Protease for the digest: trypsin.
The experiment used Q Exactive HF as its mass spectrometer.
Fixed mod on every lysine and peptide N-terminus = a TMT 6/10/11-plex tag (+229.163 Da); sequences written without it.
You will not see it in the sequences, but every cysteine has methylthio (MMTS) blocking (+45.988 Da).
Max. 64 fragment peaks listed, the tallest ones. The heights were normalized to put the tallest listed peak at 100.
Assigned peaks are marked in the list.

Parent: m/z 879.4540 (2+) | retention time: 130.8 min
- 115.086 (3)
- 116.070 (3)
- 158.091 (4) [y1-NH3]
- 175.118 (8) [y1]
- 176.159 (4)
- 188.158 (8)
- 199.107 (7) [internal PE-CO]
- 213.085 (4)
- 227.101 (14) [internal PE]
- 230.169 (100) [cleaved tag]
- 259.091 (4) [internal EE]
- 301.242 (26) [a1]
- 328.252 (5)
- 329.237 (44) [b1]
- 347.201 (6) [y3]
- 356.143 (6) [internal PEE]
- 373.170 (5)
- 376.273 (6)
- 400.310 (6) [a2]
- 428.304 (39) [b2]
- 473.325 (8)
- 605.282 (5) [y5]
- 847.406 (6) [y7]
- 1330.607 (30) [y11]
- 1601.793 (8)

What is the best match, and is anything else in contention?
VVPEEQLEEEATR, probability 99%